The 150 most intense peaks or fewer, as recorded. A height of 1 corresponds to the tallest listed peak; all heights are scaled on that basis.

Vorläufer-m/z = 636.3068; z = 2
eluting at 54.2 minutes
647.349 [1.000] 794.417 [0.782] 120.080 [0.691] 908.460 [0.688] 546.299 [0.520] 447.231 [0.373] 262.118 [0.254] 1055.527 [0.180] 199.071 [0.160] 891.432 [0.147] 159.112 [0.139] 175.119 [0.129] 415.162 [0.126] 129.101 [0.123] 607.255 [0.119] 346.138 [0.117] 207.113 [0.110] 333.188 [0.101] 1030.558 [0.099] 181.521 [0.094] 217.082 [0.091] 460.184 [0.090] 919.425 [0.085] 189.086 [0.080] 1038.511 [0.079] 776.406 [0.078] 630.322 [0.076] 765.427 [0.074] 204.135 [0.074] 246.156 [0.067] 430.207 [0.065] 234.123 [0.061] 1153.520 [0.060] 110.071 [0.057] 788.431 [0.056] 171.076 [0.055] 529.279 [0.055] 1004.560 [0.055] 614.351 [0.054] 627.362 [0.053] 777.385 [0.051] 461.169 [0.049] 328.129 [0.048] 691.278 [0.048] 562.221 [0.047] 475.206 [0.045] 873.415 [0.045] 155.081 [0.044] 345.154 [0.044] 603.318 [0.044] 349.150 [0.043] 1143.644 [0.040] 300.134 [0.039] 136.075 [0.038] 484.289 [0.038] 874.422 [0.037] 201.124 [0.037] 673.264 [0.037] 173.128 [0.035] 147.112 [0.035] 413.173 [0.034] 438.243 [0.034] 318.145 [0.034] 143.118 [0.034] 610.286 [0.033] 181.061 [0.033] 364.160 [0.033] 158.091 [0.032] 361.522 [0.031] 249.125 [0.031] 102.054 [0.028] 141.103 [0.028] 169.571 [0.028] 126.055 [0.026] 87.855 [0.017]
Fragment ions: y1 +R (175.12), y2 +A (246.16), y3 +S (333.19), y4 +N (447.23), y5 +V (546.30), y6 +T (647.35), y7 +F (794.42), y8 +N (908.46), y9 +F (1055.53), b2 +ES (217.08), y1-NH3 (158.09), y4-NH3 (430.21), y5-NH3 (529.28), y6-NH3 (630.32), y7-H2O (776.41), y7-NH3 (777.39), y8-NH3 (891.43), y9-NH3 (1038.51), b2-H2O (199.07), b3-H2O (346.14), b4-H2O (460.18), b4-NH3 (461.17), b5-H2O (607.26), a1 (102.05), a2 (189.09), int(TV-CO) (173.13), int(TV) (201.12), int(FN-CO) (234.12), int(FT) (249.13), int(FN) (262.12), int(SFN) (349.15), imm. F (120.08)
Putative peptide: ESFNFTVNSAR
How sure: 0.99
Modifications: none | Molecular formula: C55H82N16O19 | Mass error: +3.8 ppm | Explained intensity: 73% | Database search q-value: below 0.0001 | Order taken from the database: E1-S2

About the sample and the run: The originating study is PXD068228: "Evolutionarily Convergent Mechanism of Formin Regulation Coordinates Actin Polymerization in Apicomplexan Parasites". Source organism: Toxoplasma gondii ME49. Experimental condition: strain: ME49; extract: in-gel tryptic digest. Proteins were cut into peptides with trypsin. MS/MS acquired on Orbitrap Eclipse.